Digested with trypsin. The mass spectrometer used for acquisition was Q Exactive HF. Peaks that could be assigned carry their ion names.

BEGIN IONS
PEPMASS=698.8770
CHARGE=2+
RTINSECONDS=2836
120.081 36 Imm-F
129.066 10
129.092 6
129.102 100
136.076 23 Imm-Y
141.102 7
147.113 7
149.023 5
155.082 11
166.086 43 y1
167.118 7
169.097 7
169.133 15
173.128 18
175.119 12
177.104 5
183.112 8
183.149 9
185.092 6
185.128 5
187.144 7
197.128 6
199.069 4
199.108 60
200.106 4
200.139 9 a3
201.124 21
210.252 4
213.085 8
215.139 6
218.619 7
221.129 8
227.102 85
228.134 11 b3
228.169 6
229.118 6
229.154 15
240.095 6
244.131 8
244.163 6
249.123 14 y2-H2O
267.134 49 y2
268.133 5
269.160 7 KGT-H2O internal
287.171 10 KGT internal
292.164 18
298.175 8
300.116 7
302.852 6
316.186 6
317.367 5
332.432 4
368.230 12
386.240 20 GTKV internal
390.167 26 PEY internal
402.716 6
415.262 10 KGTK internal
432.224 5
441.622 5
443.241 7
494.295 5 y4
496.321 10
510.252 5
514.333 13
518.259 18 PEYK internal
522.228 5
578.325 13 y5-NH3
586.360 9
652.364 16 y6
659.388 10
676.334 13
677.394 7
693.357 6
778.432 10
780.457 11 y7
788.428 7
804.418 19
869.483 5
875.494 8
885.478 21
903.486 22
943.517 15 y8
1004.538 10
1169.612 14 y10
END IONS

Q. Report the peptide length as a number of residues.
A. Length: 13 residues.

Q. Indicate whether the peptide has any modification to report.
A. Modifications to report: none.

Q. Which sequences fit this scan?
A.
- GGIPEYKGTKVTF	0.99

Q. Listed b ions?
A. b3.

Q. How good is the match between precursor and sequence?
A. The theoretical m/z is 698.8772, which gives an error of -0.3 ppm.

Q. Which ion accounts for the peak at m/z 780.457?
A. m/z 780.457 is assigned as y7, that is, the last 7 residues (KGTKVTF), charge 1+.